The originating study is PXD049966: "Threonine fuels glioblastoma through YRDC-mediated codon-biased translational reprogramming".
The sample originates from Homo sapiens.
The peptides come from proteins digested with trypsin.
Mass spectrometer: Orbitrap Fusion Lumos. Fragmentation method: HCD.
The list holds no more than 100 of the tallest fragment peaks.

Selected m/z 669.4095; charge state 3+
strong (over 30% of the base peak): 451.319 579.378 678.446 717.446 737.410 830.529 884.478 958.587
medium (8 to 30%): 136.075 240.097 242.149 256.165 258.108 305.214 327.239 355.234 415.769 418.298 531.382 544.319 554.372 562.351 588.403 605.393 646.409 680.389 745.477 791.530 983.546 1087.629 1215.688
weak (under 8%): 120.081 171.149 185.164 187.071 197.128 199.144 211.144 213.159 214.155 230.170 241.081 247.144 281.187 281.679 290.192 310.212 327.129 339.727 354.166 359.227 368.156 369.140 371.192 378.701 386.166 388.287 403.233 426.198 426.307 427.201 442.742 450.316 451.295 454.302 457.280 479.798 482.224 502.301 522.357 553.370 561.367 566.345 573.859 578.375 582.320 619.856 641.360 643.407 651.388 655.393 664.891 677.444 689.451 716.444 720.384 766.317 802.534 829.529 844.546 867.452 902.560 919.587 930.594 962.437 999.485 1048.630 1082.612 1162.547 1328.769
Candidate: [+304.2071]-LLGELQEQIVQK[+304.2071] (almost certain)
Monoisotopic mass: 2005.2069 Da | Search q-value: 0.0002 | Species: Homo sapiens | Residues whose order the peaks leave open: none
Assignments:
IV-28 internal	185.164
GE internal	187.071
IV internal	213.159
LQ-28 internal	214.155
QE-18 internal	240.097
LQ internal	242.149
QE internal	258.108
y2-17^2	281.679
y2^2	290.192
cleaved tag	305.214
y3^2	339.727
QEQ-18 internal	368.156
ELQ internal	371.192
QEQ internal	386.166
b1	418.298
y1	451.319
b2	531.382
y2-18	561.367
y2-17	562.351
y2	579.378
b3	588.403
y3	678.446
a4	689.451
b4	717.446
y4	791.530
a5	802.534
b5	830.529
y5-17	902.560
y5	919.587
a6	930.594
b6	958.587
y6	1048.630
b7	1087.629
b8	1215.688
b9	1328.769